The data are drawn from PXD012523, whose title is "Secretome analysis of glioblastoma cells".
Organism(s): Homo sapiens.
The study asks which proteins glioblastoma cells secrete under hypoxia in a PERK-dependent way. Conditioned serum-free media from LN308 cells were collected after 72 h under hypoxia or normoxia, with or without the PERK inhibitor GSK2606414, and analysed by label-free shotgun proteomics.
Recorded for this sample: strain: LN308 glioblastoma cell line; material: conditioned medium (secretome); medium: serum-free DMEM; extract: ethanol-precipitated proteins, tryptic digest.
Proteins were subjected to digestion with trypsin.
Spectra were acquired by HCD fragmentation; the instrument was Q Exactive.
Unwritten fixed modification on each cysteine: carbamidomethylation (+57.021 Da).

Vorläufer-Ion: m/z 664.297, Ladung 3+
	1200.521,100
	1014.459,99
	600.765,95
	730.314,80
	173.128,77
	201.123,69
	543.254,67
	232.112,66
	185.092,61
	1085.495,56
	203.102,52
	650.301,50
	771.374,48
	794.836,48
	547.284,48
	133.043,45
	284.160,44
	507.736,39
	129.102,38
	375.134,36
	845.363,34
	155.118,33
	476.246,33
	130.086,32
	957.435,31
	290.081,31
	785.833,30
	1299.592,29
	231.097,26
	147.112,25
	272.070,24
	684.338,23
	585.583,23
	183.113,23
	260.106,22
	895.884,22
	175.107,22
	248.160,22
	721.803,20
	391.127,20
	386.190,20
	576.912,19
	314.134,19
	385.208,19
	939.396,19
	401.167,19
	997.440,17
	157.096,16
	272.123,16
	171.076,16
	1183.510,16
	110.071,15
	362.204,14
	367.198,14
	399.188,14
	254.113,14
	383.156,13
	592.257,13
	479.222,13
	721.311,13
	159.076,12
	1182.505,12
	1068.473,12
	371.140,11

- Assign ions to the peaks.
  m/z 147.112: y1
m/z 248.160: y2
m/z 362.204: y3
m/z 476.246: y4
m/z 547.284: y5
m/z 684.338: y6
m/z 771.374: y7
m/z 386.190: y7^2+
m/z 957.435: y9
m/z 479.222: y9^2+
m/z 1014.459: y10
m/z 507.736: y10^2+
m/z 1085.495: y11
m/z 543.254: y11^2+
m/z 1200.521: y12
m/z 600.765: y12^2+
m/z 1299.592: y13
m/z 650.301: y13^2+
m/z 730.314: y14^2+
m/z 794.836: y15^2+
m/z 845.363: y16^2+
m/z 895.884: y17^2+
m/z 939.396: y18^2+
m/z 201.123: b2
m/z 129.102: y1-18
m/z 130.086: y1-17
m/z 997.440: y10-17
m/z 1068.473: y11-17
m/z 1182.505: y12-18
m/z 592.257: y12-17^2+
m/z 721.311: y14-18^2+
m/z 721.803: y14-17^2+
m/z 785.833: y15-18^2+
m/z 183.113: b2-18
m/z 284.160: b3-18
m/z 385.208: b4-18
m/z 173.128: a2
m/z 175.107: int(TT-28)
m/z 185.092: int(TT-18)
m/z 203.102: int(TT)
m/z 231.097: int(TE)
m/z 232.112: int(CV-28)
m/z 260.106: int(CV)
m/z 272.070: int(EC-18)
m/z 290.081: int(EC)
m/z 375.134: int(CVD)
m/z 391.127: int(TEC)
m/z 110.071: immonium H
m/z 133.043: immonium C(cam)
m/z 1183.510: y12-18 13C

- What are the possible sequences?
  * LSTTECVDAGGESHANNTK (99%)